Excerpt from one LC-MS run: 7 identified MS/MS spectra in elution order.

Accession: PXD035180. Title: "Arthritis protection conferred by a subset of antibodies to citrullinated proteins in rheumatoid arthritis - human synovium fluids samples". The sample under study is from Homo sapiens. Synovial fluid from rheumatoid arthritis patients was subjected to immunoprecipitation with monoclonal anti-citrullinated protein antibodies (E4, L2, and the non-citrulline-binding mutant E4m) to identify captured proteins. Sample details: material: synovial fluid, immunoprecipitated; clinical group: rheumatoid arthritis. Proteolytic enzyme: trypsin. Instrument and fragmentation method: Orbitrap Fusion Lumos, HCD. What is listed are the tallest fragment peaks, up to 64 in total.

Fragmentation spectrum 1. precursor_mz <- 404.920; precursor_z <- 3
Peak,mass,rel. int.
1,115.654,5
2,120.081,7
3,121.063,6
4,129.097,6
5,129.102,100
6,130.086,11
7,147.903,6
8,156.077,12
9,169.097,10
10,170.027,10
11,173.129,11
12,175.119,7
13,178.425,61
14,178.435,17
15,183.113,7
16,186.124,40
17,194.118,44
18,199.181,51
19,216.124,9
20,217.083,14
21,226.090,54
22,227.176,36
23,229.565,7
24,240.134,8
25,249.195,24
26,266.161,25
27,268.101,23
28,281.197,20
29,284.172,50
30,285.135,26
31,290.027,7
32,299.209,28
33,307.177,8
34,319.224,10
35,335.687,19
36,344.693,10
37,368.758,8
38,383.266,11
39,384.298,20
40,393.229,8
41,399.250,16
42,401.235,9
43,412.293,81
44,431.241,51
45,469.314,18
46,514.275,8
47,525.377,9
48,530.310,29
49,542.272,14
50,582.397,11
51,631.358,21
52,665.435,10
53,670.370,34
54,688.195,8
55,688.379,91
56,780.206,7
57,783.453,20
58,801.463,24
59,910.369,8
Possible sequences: {"GKLLIGTVFHK": "90%", "GKILIGTVFHK": "10%"}
Leucine and isoleucine cannot be told apart here.
Calculated monoisotopic mass: 1211.7390 Da
Backbone bonds with an ion: 8 of 10
Precursor neutral mass: 1211.738 Da
Interpreted peaks (top candidate): 129.102 y1-H2O, 688.379 y6, 412.293 b4, 199.181 int(LL-CO), 431.241 y3, 284.172 y2, 186.124 b2, 227.176 int(LL), 670.370 y6-H2O, 530.310 y4, 299.209 b3, 285.135 int(FH), 266.161 y2-H2O, 801.463 y7, 631.358 y5, 281.197 b3-H2O, 384.298 a4, 783.453 y7-H2O, 335.687 y6-H2O^2, 130.086 y1-NH3, 582.397 b6, 169.097 b2-NH3, 665.435 b7-H2O, 344.693 y6^2, 401.235 y7^2, 216.124 y3^2, 525.377 b5, 307.177 y5-H2O^2, 120.081 F immonium

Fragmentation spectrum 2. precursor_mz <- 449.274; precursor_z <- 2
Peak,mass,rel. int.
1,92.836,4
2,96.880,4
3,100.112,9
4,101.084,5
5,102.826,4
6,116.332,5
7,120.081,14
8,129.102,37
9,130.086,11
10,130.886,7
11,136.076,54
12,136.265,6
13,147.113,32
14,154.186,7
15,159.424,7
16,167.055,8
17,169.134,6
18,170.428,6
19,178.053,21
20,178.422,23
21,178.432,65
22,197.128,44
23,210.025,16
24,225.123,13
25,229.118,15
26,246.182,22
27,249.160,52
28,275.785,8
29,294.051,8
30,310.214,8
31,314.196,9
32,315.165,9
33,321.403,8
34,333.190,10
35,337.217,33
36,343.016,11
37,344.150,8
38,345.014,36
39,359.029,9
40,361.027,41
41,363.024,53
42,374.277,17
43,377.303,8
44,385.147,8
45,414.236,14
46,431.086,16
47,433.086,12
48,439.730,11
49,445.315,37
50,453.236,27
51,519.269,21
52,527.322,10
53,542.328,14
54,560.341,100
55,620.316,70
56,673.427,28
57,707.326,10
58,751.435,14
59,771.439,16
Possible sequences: {"[-17.0265]-QLLDAKVK": "99%"}
Calculated monoisotopic mass: 896.5331 Da
Backbone bonds with an ion: 6 of 7
Species: Homo sapiens
Precursor neutral mass: 896.533 Da
Interpreted peaks: 560.341 y5, 197.128 a2, 445.315 y4, 129.102 y1-H2O, 337.217 y6^2, 147.113 y1, 673.427 y6, 453.236 b4, 246.182 y2, 374.277 y3, 542.328 y5-H2O, 414.236 int(DAKV), 751.435 b7, 225.123 b2, 130.086 y1-NH3, 315.165 int(DAK), 310.214 a3

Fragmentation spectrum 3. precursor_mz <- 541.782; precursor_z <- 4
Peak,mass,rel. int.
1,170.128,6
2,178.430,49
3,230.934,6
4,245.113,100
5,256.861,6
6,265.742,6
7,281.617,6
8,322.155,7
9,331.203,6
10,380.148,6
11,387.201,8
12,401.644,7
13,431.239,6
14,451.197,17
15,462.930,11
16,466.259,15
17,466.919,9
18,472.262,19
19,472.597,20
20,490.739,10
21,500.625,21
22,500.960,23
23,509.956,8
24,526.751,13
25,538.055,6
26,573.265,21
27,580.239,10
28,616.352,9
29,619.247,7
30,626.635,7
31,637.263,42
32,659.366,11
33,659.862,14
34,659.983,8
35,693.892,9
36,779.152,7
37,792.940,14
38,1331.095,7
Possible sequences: {"[-17.0265]-QKLHELQEKLSPLGEEM[+15.9949]R": "90%"}
Calculated monoisotopic mass: 2163.0994 Da
Backbone bonds with an ion: 6 of 17
Species: Homo sapiens
Precursor neutral mass: 2163.099 Da
Interpreted peaks: 637.263 y5, 573.265 y5-CH4SO, 472.597 b12^3 13C, 472.262 b12^3, 451.197 y3, 659.862 b11^2 13C, 792.940 b14^2, 659.366 b11^2, 580.239 y4, 509.956 b13^3, 387.201 y3-CH4SO, 322.155 y2, 619.247 y5-H2O, 281.617 y4-H2O^2

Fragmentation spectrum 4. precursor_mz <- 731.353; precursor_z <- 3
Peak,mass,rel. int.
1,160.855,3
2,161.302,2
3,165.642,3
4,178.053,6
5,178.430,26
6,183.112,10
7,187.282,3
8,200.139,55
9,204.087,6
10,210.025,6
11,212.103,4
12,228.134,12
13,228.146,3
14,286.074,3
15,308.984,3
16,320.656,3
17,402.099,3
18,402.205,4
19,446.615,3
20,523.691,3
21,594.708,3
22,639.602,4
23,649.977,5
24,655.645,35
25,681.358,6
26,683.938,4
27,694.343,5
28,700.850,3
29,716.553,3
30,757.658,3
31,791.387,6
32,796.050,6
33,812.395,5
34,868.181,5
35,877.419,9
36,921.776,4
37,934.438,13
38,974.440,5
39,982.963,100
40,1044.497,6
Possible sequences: {"NLPNGDFRYTTTMGVNTYK": "90%"}
Calculated monoisotopic mass: 2191.0368 Da
Backbone bonds with an ion: 6 of 18
Species: Homo sapiens
Precursor neutral mass: 2191.037 Da
Interpreted peaks: 982.963 y17^2, 200.139 a2, 655.645 y17^3, 934.438 y16^2, 228.134 b2, 877.419 y15^2, 681.358 y6, 791.387 y13^2, 974.440 y17-NH3^2, 812.395 y7, 212.103 int(PN)

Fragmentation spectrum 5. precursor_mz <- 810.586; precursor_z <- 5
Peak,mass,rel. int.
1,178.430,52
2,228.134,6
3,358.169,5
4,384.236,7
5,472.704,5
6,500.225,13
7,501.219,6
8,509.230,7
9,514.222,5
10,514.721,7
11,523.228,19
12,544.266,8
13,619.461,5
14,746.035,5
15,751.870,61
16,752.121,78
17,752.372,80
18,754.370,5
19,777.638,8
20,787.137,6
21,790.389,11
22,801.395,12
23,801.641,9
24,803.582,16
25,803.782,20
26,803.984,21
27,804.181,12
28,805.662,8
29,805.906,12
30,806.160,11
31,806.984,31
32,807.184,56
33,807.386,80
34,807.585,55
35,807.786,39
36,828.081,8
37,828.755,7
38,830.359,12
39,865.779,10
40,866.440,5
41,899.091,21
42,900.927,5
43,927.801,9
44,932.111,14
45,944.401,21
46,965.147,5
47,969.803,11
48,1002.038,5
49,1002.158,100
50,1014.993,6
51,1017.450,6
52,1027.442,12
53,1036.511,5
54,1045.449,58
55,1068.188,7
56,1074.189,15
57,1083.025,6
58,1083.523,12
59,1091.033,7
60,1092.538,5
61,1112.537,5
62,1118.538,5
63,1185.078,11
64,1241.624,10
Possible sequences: {"RGGIC[+57.0215]NGDGGTPLVC[+57.0215]EGLAHGVASFSLGPC[+57.0215]GRGPDFFTR": "90%"}
Calculated monoisotopic mass: 4047.8891 Da
Backbone bonds with an ion: 12 of 38
Species: Homo sapiens
Precursor neutral mass: 4047.894 Da
Interpreted peaks: 1002.158 y28^3, 807.386 parent-NH3^5 13C, 1045.449 b11, 807.184 parent-NH3^5, 807.585 parent-NH3^5 13C2, 807.786 parent-NH3^5 13C3, 806.984 parent-H2O^5, 944.401 b10, 899.091 y25^3, 523.228 b11^2, 932.111 y26^3, 1083.523 y20^2 13C, 830.359 b8, 1027.442 b11-H2O, 969.803 y27^3, 544.266 b5, 384.236 b4, 228.134 int(GGI), 1017.450 a11, 1083.025 y20^2, 1118.538 y21^2, 746.035 y21^3, 900.927 y16^2, 358.169 b7^2, 514.222 b11-H2O^2, 472.704 b10^2

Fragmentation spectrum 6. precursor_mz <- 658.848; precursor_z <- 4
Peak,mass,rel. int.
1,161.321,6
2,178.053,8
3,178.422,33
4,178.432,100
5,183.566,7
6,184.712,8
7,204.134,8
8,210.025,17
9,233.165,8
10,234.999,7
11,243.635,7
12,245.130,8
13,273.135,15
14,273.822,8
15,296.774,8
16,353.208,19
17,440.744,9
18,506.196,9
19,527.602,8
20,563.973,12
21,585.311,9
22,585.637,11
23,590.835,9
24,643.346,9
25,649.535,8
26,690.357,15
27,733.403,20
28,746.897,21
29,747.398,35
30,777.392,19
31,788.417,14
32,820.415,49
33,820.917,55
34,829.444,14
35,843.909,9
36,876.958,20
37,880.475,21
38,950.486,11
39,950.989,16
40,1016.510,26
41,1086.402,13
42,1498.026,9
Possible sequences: {"FNKPFVFLM[+15.9949]IEQNTKSPLFMGK": "85%", "something unlisted": "15%"}
Calculated monoisotopic mass: 2631.3593 Da
Backbone bonds with an ion: 6 of 21
Species: Homo sapiens
Precursor neutral mass: 2631.363 Da
Interpreted peaks: 820.917 y14^2 13C, 820.415 y14^2, 747.398 y13^2 13C, 880.475 b7, 746.897 y13^2, 733.403 b6, 876.958 y15^2, 950.989 y16^2 13C, 690.357 y12^2, 788.417 y14-CH4SO^2, 950.486 y16^2, 440.744 b7^2, 204.134 y2

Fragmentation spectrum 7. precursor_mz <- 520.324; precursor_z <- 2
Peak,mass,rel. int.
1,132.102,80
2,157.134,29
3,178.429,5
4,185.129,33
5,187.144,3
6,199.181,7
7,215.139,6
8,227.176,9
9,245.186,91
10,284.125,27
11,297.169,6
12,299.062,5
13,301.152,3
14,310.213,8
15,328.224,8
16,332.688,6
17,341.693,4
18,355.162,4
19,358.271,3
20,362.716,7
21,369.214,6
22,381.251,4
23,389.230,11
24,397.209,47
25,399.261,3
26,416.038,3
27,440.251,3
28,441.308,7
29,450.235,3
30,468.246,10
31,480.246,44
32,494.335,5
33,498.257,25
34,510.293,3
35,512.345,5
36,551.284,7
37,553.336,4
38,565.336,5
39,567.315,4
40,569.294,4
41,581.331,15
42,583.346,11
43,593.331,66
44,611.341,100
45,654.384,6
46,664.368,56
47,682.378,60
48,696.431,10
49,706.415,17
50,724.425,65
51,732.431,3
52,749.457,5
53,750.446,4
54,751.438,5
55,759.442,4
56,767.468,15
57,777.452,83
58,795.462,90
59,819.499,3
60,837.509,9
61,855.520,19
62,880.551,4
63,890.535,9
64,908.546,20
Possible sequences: {"LAPGELTIIL": "99%"}
Calculated monoisotopic mass: 1038.6325 Da
Backbone bonds with an ion: 6 of 9
Species: Homo sapiens
Precursor neutral mass: 1038.633 Da
Interpreted peaks: 611.341 int(PGELTI), 245.186 y2, 795.462 b8, 777.452 b8-H2O, 132.102 y1, 682.378 b7, 664.368 b7-H2O, 397.209 int(PGEL), 185.129 b2, 157.134 a2, 284.125 int(PGE), 498.257 int(PGELT), 908.546 b9, 855.520 y8, 581.331 b6, 767.468 a8, 468.246 b5, 890.535 b9-H2O, 837.509 y8-H2O, 227.176 y2-H2O, 328.224 int(LTI), 310.213 int(LTI-H2O), 441.308 y4-H2O, 215.139 int(LT), 654.384 a7, 553.336 a6, 880.551 a9, 355.162 int(APGE), 358.271 y3, 187.144 int(LT-CO), 440.251 a5, 450.235 b5-H2O